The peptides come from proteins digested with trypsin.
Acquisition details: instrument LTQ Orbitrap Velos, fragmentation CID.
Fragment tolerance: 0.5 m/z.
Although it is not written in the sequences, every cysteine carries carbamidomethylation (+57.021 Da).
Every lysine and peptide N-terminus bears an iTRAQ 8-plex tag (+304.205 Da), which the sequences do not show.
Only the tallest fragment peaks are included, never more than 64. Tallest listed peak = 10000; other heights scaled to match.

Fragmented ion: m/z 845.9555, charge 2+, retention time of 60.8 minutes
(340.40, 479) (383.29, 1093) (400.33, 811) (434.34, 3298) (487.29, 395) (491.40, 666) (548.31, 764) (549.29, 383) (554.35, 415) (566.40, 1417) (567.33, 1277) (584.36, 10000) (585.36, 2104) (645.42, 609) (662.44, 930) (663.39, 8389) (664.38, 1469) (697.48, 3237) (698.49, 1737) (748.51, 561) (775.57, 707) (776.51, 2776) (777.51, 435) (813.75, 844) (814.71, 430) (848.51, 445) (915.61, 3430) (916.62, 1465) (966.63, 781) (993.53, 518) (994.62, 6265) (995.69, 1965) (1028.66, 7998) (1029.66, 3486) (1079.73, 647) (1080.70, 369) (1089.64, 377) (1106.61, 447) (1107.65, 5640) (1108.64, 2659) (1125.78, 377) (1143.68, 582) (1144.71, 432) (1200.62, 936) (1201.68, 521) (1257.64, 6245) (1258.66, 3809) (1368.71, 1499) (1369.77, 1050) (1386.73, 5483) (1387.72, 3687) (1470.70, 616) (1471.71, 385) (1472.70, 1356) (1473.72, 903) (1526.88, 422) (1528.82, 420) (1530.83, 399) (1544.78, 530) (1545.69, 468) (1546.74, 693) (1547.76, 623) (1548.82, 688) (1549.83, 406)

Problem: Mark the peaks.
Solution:
y3+ +PQR 400.33
y4+ +S 487.29
y5+ +P 584.36
y6+ +I 697.48
y8+ +AF 915.61
y9+ +I 1028.66
y10+ +D 1143.68
y11+ +G 1200.62
y12+ +G 1257.64
b1+ +E 434.34
b2+ +G 491.40
b3+ +G 548.31
b4+ +D 663.39
b5+ +I 776.51
b7+ +AF 994.62
b8+ +I 1107.65
y3-NH3+ 383.29
y5-H2O+ 566.40
y6-H2O++ 340.40
y10-H2O+ 1125.78
b4-H2O+ 645.42
b8-H2O+ 1089.64
a5+ 748.51
a7+ 966.63
a8+ 1079.73
y5+ iso1 585.36
b4+ iso1 664.38
y6+ iso1 698.49
b5+ iso1 777.51
y8+ iso1 916.62
b7+ iso1 995.69
y9+ iso1 1029.66
b8+ iso1 1108.64
y10+ iso1 1144.71
y11+ iso1 1201.68
y12+ iso1 1258.66

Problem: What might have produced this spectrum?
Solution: EGGDIAFIPSPQR
Confidence in the match: 99%

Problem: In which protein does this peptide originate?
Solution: Voltage-dependent L-type calcium channel subunit beta-3 (Cacnb3, P54287, Rattus norvegicus), residues 111 to 123.

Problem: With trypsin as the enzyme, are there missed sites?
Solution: None.

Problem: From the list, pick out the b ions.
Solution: b1, b2, b3, b4, b5, b7 and b8.